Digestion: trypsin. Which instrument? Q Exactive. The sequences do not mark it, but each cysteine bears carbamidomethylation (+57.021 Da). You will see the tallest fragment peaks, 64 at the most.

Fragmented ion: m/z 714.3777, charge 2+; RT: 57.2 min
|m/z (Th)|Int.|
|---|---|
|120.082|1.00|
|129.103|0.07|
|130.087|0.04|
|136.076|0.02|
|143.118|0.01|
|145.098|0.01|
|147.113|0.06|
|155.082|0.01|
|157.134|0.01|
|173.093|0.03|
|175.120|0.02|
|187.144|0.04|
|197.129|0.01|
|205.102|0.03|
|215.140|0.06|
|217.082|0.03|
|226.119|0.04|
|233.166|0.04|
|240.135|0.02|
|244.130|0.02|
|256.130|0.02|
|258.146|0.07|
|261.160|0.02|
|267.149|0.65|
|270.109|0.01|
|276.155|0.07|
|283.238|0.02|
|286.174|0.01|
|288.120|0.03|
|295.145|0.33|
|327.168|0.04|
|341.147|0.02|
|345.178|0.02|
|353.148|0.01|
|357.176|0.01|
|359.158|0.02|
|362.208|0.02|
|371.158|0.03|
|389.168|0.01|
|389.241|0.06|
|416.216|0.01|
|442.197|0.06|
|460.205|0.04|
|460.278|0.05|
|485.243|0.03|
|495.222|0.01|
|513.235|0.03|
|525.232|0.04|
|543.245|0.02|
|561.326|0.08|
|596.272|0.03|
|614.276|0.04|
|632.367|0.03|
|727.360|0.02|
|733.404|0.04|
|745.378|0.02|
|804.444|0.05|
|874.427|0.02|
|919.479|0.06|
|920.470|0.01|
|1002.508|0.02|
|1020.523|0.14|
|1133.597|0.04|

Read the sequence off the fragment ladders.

From precursor m/z 714.3777 and charge 2+, the neutral mass comes to 1426.741 Da.

y ions: C-terminus first, starting mass water plus a proton (19.018):
y1 147.113: +128.095 = K
y2 276.155: +129.042 = E
y3 389.241: +113.086 = L/I
y4 460.278: +71.037 = A
y5 561.326: +101.048 = T
y6 632.367: +71.041 = A
y7 733.404: +101.037 = T
y8 804.444: +71.040 = A
y9 919.479: +115.035 = D
y10 1020.523: +101.044 = T
y11 1133.597: +113.074 = L/I
MH+ - last y ion: 294.15 = maybe F + F

Together the steps give [gap 294.15]LTDATATALEK, with each open stretch written as its mass. L is written for L/I.

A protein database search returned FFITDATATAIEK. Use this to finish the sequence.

294.15 = FF (calculated 294.137)
The whole peptide comes to 1426.734 Da, against 1426.741 measured.

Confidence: 0.99
Fragment assignments:
mz,ion
120.082,immonium F
129.103,y1-18
130.087,y1-17
145.098,internal AT-28
147.113,y1
155.082,internal AT-18
173.093,internal AT
187.144,internal IT-28
197.129,internal IT-18
215.140,internal IT
217.082,internal TD
226.119,internal ATA-18
233.166,internal FI-28
244.130,internal ATA
258.146,y2-18
261.160,internal FI
267.149,a2
270.109,internal TDA-18
276.155,y2
288.120,internal TDA
295.145,b2
345.178,internal ATAT
359.158,internal DATA
362.208,internal FIT
389.168,internal TDAT
389.241,y3
460.278,y4
561.326,y5
632.367,y6
733.404,y7
804.444,y8
919.479,y9
1002.508,y10-18
1020.523,y10
1133.597,y11